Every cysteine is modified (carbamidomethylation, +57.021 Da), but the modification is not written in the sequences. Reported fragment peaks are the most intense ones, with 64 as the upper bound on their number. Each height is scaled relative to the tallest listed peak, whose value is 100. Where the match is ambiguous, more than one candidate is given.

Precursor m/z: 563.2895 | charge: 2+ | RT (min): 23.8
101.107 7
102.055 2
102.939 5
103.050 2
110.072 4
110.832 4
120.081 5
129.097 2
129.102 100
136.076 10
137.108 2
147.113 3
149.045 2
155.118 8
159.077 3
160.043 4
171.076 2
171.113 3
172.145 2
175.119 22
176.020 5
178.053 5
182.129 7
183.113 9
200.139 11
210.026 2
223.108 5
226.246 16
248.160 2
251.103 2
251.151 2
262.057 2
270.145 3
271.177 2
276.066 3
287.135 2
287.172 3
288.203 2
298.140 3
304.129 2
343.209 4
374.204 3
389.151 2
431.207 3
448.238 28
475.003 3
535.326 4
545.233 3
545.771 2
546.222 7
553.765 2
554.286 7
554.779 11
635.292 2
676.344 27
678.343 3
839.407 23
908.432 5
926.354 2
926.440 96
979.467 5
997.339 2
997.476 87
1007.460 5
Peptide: KASYLDCIR (prob. 0.99)
Modifications: only the fixed ones | Molecular formula: C48H80N14O15S | Monoisotopic mass: 1124.5648 Da | Intensity explained: 63% | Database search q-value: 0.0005 | Organism: Homo sapiens | Neutral mass: 1124.564 Da
Interpreted peaks: 101.11 a_1, 136.08 imm(Y), 159.08 int AS, 172.15 a_2, 175.12 y_1, 182.13 b_2-H2O, 183.11 b_2-NH3, 200.14 b_2, 223.11 int SY-CO, 251.10 int SY, 270.15 b_3-NH3, 271.18 y_2-NH3, 276.07 int DC, 287.17 b_3, 288.20 y_2, 389.15 int LDC, 431.21 y_3-NH3, 448.24 y_3, 554.29 parent-H2O^2, 554.78 parent-NH3^2, 676.34 y_5, 678.34 b_6, 839.41 y_6, 908.43 y_7-H2O, 926.44 y_7, 979.47 y_8-H2O, 997.48 y_8

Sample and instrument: The sample under study is from Homo sapiens. Proteins were digested with trypsin. Fragmentation: HCD; instrument: Orbitrap Exploris 480.